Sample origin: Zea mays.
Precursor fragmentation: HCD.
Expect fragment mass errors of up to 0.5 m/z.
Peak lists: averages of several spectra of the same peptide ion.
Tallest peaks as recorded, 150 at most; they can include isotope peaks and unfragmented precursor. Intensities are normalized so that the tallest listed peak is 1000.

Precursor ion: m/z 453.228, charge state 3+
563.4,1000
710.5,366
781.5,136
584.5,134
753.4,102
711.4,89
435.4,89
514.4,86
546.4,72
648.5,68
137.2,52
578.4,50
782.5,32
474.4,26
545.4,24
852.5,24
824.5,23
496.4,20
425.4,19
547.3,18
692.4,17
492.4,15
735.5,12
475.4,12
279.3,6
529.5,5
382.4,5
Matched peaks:
m/z 435.4: y3 +M[Oxidation]IR
m/z 648.5: y6 +AAA
m/z 563.4: b5
m/z 710.5: b6 +F
m/z 781.5: b7 +A
m/z 852.5: b8 +A
m/z 545.4: b5-H2O
m/z 546.4: b5-NH3
m/z 753.4: a7
m/z 824.5: a8
m/z 547.3: b5-NH3 isotope
m/z 711.4: b6 isotope
m/z 782.5: b7 isotope
Rank 1: RFSGDFAAAM[Oxidation]IR, fairly high, 90%
PTMs: oxidation on M10
Theoretical neutral mass: 1356.6609 Da
Backbone bonds with an ion: 5 of 11